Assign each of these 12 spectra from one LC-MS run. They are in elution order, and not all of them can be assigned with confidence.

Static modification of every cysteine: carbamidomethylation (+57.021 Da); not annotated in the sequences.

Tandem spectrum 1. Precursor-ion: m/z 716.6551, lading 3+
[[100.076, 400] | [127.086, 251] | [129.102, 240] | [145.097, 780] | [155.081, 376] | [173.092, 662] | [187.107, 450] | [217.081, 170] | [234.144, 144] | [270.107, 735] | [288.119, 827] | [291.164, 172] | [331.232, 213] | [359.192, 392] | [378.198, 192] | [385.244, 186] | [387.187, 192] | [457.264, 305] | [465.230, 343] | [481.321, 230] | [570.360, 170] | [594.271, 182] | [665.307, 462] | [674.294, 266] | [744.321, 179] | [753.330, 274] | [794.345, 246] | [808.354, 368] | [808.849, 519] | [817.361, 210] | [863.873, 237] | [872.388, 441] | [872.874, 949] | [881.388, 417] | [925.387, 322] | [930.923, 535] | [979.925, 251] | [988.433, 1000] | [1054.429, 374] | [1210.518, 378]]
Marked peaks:
mz,ion
129.102,y1-H2O
145.097,a2
155.081,b2-H2O
173.092,b2
217.081,TD internal
234.144,y2
270.107,b3-H2O
288.119,b3
291.164,y3
359.192,a4
378.198,y4
387.187,b4
465.230,y5
594.271,y6
665.307,y7
674.294,y13^2
744.321,y15-H2O^2
753.330,y15^2
794.345,y8
808.354,y16-H2O^2
808.849,y16-NH3^2
817.361,y16^2
872.388,y17-H2O^2
872.874,y17-NH3^2
881.388,y17^2
925.387,y9
930.923,y18^2
979.925,y19-NH3^2
988.433,y19^2
1054.429,y10
1210.518,y12
Rank 1: ATDVQQTGHGVEMEAESSGSK
Estimated confidence: 0.99
Lower-ranked matches: n/a
Elemental formula: C85H138N26O37S
Theoretical neutral mass: 2146.9437 Da
Explained intensity: 84%

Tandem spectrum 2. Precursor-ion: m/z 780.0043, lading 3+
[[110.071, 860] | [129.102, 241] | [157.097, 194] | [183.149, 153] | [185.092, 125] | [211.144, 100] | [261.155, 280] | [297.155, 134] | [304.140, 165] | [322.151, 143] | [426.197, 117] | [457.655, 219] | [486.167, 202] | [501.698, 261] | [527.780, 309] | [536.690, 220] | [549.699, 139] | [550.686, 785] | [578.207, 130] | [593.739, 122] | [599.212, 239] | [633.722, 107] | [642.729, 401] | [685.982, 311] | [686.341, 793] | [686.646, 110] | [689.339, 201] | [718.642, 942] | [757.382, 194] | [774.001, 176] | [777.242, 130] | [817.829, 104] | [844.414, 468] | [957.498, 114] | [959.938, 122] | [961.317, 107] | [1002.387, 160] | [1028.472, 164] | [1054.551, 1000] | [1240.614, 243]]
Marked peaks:
mz,ion
110.071,imm H
129.102,y1-H2O
157.097,a2
183.149,PL-CO internal
185.092,b2
211.144,PL internal
261.155,y2
297.155,PAQ internal
304.140,b3-H2O
322.151,b3
426.197,PAQE internal
527.780,y10^2
549.699,b9^2
578.207,b10^2
593.739,b11-H3PO4^2
633.722,b11-H2O^2
642.729,b11^2
686.341,y6
689.339,y13^2
718.642,y19^3
757.382,y7
774.001,precursor-H2O^3
817.829,b15-H2O^2
844.414,y8
957.498,y9
959.938,y18-H3PO4^2
1028.472,y19-H3PO4^2
1054.551,y10
1240.614,y12
Rank 1: SPHS(ph)DDELHGEPLSAPAQENK
Estimated confidence: 0.90
Lower-ranked matches: n/a
Elemental formula: C94H145N28O40P
Theoretical neutral mass: 2336.9910 Da
Explained intensity: 75%

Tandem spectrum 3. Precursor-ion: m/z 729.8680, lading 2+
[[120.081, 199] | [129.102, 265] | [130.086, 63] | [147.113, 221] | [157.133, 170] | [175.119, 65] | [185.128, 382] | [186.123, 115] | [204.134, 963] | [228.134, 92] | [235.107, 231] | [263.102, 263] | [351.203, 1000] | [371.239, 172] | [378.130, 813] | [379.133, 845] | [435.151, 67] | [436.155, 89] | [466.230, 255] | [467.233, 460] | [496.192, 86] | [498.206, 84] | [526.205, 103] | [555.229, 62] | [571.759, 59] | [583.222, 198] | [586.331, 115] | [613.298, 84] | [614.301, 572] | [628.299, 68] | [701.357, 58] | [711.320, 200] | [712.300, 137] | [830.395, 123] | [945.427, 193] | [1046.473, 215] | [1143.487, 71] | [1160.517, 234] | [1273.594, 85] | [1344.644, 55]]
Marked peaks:
mz,ion
157.133,a2
175.119,y1
185.128,b2
371.239,y3
571.759,y10-H2O^2
586.331,y5
628.299,y11-H2O^2
701.357,y6
830.395,y7
945.427,y8
1046.473,y9
1143.487,y10-NH3
1160.517,y10
1273.594,y11
1344.644,y12
Rank 1: IALNTDEDSQPVR with an M+1 precursor
Estimated confidence: 0.99
Lower-ranked matches: n/a
Elemental formula: C60H100N18O24
Theoretical neutral mass: 1456.7158 Da
Explained intensity: 22%

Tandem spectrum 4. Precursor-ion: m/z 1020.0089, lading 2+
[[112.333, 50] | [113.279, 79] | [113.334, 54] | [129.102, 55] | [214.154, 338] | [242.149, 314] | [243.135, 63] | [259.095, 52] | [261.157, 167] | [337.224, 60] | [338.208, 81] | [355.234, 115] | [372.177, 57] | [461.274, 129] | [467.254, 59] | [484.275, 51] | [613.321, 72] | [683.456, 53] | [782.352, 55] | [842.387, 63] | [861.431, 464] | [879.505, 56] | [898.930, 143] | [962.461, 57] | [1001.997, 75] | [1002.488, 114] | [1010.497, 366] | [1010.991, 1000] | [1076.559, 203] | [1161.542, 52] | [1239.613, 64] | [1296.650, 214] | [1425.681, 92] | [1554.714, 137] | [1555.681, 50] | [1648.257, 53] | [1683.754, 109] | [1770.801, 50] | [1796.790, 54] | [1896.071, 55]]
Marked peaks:
mz,ion
129.102,y1-H2O
214.154,a2
242.149,b2
243.135,IE internal
261.157,y2
337.224,b3-H2O
338.208,b3-NH3
355.234,b3
372.177,IEE internal
461.274,y4
467.254,b4-NH3
484.275,b4
613.321,b5
782.352,b7-NH3
842.387,y15^2
861.431,y8
898.930,y16^2
962.461,b8
1010.497,precursor-H2O^2
1010.991,precursor-NH3^2
1076.559,y10
1239.613,y11
1296.650,y12
1425.681,y13
1554.714,y14
1683.754,y15
Rank 1: QIIEEEGYSKPSSESLNK with an M+1 precursor
Estimated confidence: 0.99
Lower-ranked matches: n/a
Elemental formula: C87H140N22O34
Theoretical neutral mass: 2036.9902 Da
Explained intensity: 84%

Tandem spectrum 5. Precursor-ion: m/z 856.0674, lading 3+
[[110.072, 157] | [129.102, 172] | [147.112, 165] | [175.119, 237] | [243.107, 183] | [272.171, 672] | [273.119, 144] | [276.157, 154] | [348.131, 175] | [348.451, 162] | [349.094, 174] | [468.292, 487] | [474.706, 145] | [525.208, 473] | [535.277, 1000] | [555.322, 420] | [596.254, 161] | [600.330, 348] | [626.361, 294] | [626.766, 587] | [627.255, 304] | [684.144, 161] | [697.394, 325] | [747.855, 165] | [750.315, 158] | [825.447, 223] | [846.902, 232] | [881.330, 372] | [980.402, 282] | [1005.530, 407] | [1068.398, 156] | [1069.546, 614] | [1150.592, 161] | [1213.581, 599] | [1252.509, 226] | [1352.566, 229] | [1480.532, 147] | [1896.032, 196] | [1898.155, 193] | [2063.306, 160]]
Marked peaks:
mz,ion
110.072,imm H
175.119,y1
272.171,y2
273.119,SQG internal
468.292,y4
525.208,b5
535.277,y10^2
555.322,y5
626.361,y6
626.766,b13^2
697.394,y7
825.447,y8
881.330,b9
980.402,b10
1069.546,y10
1213.581,y12
1252.509,b13
Rank 1: DGHTNPGSDVSQGVGSPM(ox)QAASPVPR with an M+2 precursor
Estimated confidence: 0.95
Lower-ranked matches: n/a
Elemental formula: C104H166N34O40S
Theoretical neutral mass: 2563.1721 Da
Explained intensity: 61%

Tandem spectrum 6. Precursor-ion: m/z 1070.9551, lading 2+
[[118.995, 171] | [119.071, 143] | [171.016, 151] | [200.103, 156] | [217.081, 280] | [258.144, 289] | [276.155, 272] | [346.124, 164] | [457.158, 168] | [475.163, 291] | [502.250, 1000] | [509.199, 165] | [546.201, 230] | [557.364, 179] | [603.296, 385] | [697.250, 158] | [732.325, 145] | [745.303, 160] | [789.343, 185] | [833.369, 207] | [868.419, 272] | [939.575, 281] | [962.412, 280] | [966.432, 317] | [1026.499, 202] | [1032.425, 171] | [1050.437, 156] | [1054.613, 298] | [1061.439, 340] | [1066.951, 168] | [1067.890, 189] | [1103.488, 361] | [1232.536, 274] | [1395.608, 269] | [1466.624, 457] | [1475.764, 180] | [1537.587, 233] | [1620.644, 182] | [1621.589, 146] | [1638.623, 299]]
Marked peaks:
mz,ion
200.103,AQ internal
217.081,b2
258.144,y2-H2O
276.155,y2
346.124,b3
457.158,b4-H2O
475.163,b4
502.250,y4
546.201,b5
603.296,y5
745.303,b7
789.343,y13-NH3^2
833.369,y14^2
962.412,y16^2
966.432,y8
1061.439,precursor-H2O^2
1103.488,y9
1232.536,y10
1395.608,y11
1466.624,y12
1537.587,b13
1620.644,b14-H2O
Rank 1: SEEEAQAYEHSFETPEEK with an M+1 precursor
Estimated confidence: 0.99
Lower-ranked matches: n/a
Elemental formula: C91H130N22O38
Theoretical neutral mass: 2138.8916 Da
Explained intensity: 65%

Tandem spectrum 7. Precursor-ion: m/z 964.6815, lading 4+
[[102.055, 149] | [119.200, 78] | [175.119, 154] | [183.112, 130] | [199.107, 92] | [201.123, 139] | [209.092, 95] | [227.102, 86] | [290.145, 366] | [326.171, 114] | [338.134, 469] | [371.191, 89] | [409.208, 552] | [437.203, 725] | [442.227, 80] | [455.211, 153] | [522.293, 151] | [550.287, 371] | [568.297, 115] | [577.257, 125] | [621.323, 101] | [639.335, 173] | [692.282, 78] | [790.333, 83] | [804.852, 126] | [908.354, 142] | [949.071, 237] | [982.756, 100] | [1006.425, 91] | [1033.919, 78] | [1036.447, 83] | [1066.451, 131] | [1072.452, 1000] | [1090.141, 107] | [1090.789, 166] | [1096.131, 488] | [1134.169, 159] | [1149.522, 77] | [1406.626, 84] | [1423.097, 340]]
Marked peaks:
mz,ion
102.055,a1
175.119,y1
199.107,a2
209.092,b2-H2O
227.102,b2
290.145,y2
326.171,PEV internal
338.134,b3-H2O
371.191,PTAT internal
437.203,b4-H2O
455.211,b4
550.287,b5-H2O
568.297,b5
577.257,y5
621.323,b6-H2O
639.335,b6
692.282,y6
790.333,y14^2
908.354,y8
949.071,y25^3
982.756,y26^3
1006.425,y27^3
1036.447,y9
1072.452,y29^3
1096.131,y30^3
1149.522,y10
1423.097,y25^2
Rank 1: EPEVIAPTATPAEQHDEKDTDAEDDIKTDDTADDR with an M+2 precursor
Estimated confidence: 0.90
Lower-ranked matches: n/a
Elemental formula: C157H245N43O70
Theoretical neutral mass: 3852.6933 Da
Explained intensity: 75%

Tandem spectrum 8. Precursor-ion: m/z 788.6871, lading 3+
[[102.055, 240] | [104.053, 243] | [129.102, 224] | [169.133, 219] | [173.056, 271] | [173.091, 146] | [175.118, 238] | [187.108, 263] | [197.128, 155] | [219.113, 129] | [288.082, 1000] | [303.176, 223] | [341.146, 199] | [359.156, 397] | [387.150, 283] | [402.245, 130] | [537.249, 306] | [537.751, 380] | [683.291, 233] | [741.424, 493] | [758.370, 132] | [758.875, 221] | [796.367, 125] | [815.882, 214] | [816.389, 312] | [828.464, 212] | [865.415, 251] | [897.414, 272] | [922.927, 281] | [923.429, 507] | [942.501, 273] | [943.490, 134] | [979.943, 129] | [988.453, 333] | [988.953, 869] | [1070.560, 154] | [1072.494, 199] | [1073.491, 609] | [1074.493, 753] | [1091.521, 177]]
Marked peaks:
mz,ion
102.055,imm E
104.053,imm M
173.056,b2
175.118,y1
288.082,b3
359.156,a4
387.150,b4
402.245,y3
741.424,y6
758.370,y13^2
758.875,y13^2 M+1
815.882,y14^2
816.389,y14^2 M+1
828.464,y7
865.415,y15^2
922.927,y16^2
923.429,y16^2 M+1
942.501,y8
979.943,y17-NH3^2
988.453,y17^2
988.953,y17^2 M+1
1070.560,y9
Rank 1: GDDVMDVDSDDKQNSPLEQVR with an M+2 precursor
Estimated confidence: 0.99
Lower-ranked matches: n/a
Elemental formula: C94H152N28O41S
Theoretical neutral mass: 2361.0390 Da
Explained intensity: 60%

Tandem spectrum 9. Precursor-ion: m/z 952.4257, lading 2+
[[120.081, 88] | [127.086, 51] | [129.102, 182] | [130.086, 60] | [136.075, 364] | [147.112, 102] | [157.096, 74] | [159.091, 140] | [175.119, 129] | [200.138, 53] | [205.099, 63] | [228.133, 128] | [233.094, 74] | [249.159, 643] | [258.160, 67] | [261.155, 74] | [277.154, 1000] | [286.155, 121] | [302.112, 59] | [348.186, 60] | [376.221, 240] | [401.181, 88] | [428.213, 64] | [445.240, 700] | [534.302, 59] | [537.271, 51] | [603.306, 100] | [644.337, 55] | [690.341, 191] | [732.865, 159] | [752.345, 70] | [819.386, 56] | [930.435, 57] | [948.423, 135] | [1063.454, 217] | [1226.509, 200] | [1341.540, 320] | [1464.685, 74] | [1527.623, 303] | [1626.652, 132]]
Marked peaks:
mz,ion
129.102,y1-H2O
130.086,y1-NH3
136.075,imm Y
147.112,y1
159.091,imm W
249.159,a2
258.160,VW-CO internal
261.155,y2
277.154,b2
286.155,VW internal
302.112,WD internal
348.186,y3
376.221,b3
401.181,VWD internal
428.213,y4-NH3
445.240,y4
603.306,y6
690.341,y7
819.386,y8
948.423,y9
1063.454,y10
1226.509,y11
1341.540,y12
1527.623,y13
Rank 1: IYVWDYDEESGTPSNK with an M+1 precursor
Estimated confidence: 0.99
Lower-ranked matches: n/a
Elemental formula: C85H119N19O31
Theoretical neutral mass: 1901.8319 Da
Explained intensity: 81%

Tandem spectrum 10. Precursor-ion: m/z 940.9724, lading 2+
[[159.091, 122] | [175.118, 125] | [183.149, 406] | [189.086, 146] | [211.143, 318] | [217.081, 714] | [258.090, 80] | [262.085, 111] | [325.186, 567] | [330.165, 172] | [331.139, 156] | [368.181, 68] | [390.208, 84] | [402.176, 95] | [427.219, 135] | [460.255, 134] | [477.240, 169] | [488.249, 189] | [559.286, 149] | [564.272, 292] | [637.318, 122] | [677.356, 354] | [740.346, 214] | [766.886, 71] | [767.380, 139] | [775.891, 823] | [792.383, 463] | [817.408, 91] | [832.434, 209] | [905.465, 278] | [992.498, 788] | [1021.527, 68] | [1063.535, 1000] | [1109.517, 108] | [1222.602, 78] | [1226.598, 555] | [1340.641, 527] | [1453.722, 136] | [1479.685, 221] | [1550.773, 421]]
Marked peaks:
mz,ion
175.118,y1
183.149,LP-CO internal
189.086,a2
211.143,LP internal
217.081,b2
325.186,PLN internal
330.165,b3
390.208,y3
427.219,b4
477.240,y4
488.249,PLNY internal
559.286,PLNYA internal
564.272,y5
637.318,b6-NH3
677.356,y6
766.886,y14-H2O^2
767.380,y14-NH3^2
775.891,y14^2
792.383,y7
817.408,b7
832.434,y15^2
905.465,y8
992.498,y9
1063.535,y10
1226.598,y11
1340.641,y12
1453.722,y13
1550.773,y14
Rank 1: SELPLNYASLDLSSSQR with an M+1 precursor
Estimated confidence: 0.99
Lower-ranked matches: n/a
Elemental formula: C80H130N22O30
Theoretical neutral mass: 1878.9323 Da
Explained intensity: 87%

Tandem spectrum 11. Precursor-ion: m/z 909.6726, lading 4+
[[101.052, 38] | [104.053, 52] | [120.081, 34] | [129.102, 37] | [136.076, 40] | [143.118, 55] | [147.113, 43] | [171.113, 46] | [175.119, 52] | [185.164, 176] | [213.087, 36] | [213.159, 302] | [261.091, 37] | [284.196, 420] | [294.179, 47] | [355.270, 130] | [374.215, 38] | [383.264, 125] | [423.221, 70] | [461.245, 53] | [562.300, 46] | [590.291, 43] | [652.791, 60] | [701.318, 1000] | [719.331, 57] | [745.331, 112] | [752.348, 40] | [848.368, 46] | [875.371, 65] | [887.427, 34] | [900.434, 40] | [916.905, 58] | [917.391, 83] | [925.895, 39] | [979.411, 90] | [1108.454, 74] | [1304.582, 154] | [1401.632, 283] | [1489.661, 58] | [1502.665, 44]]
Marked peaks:
mz,ion
104.053,imm M
143.118,AV-CO internal
171.113,AV internal
175.119,y1
185.164,a2
213.087,PD internal
213.159,b2
261.091,ME internal
284.196,b3
294.179,PPV internal
355.270,a4
374.215,y4
383.264,b4
423.221,PPVE internal
461.245,y5
562.300,PDVIH internal
590.291,y6
652.791,y12^2
701.318,y13^2
719.331,y7
848.368,y8
979.411,y9
1108.454,y10
1304.582,y12
1401.632,y13
1502.665,y14
Rank 1: VLAVPDVIHPGAADNADTDMETPPVEMEEESGAAR with an M+2 precursor
Estimated confidence: 0.75
Lower-ranked matches: VLAVPDVIHPGAADN(deam)ADTDMETPPVEMEEESGAAR with an M+1 precursor, 0.15
A deamidated peptide is hard to tell from a heavier isotope of the unmodified one.

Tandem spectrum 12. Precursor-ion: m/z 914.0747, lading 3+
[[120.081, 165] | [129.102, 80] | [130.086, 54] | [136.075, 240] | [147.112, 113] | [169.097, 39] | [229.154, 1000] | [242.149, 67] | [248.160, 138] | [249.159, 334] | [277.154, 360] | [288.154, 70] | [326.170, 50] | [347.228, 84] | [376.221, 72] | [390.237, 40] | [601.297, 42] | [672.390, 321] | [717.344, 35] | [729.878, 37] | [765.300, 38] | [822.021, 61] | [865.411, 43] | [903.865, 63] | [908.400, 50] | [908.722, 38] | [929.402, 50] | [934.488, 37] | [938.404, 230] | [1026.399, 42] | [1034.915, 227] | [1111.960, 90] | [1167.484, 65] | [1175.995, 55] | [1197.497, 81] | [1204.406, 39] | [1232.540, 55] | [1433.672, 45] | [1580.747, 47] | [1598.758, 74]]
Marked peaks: no ion series assigned
Rank 1: no reliable match

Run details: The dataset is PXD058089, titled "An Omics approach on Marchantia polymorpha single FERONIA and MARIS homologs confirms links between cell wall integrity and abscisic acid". Sample: Marchantia polymorpha. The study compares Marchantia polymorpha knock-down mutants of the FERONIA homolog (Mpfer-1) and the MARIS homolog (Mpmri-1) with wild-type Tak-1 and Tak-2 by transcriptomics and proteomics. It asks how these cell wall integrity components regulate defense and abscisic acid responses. Conditions of this sample: run type: fraction series; material: thallus with rhizoids; pooled conditions: Tak-1, Tak-2, Mpfer-1, Mpmri-1; extract: strong cation exchange fractionation; fraction: SCX fraction 5. Digest: trypsin. MS2 spectra: HCD, acquired on Q Exactive Plus.